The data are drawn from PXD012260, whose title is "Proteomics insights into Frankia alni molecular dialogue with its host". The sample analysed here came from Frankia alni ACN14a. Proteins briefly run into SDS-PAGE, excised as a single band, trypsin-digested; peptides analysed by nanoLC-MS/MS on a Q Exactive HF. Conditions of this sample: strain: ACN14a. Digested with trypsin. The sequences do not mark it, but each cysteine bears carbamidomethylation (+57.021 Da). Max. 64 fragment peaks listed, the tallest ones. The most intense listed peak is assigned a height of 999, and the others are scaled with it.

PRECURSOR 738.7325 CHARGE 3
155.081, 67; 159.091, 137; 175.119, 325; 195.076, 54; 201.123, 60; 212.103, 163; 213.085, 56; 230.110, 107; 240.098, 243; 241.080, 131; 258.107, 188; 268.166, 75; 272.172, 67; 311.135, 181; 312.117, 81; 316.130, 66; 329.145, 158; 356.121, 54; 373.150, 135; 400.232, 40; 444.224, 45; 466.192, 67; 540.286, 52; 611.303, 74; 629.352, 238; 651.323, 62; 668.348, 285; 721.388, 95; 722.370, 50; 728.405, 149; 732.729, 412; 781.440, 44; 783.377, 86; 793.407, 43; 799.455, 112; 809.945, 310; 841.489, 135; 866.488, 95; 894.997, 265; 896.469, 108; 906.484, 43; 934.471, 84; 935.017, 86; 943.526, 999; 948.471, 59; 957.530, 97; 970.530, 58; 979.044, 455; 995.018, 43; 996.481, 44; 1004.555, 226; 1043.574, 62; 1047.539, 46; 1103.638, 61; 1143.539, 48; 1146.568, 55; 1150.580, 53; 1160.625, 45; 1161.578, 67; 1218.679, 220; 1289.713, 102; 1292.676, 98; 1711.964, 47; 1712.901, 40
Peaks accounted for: [(175.119, "y1 +R"), (540.286, "y4 +HLD"), (668.348, "y5 +Q"), (783.377, "y6 +D"), (1292.676, "y10"), (781.440, "y12(2+) +LR"), (809.945, "y13(2+) +G"), (866.488, "y14(2+) +L"), (894.997, "y15(2+) +G"), (943.526, "y16(2+) +P"), (629.352, "y16(3+)"), (979.044, "y17(2+) +A"), (1043.574, "y18(2+) +E"), (258.107, "b2 +QE"), (329.145, "b3 +A"), (906.484, "b16(2+)"), (651.323, "y5-NH3"), (935.017, "y16-NH3(2+)"), (970.530, "y17-NH3(2+)"), (240.098, "b2-H2O"), (241.080, "b2-NH3"), (311.135, "b3-H2O"), (312.117, "b3-NH3"), (466.192, "b5-NH3"), (732.729, "prec-H2O(3+)"), (155.081, "int. PG"), (268.166, "int. PGL"), (159.091, "imm W")]
Proposed sequence: QEAPGLGLRPWLLDQHLDR - very strong, 99%
Chemical formula: C99H156N30O28
Intensity explained: 64%
Bond coverage: 13 of 18
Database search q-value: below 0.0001
Protein: Branched-chain amino acid aminotransferase (FRAAL4661, Q0RGT3)
Taxon: Frankia alni
Precursor neutral mass: 2213.176 Da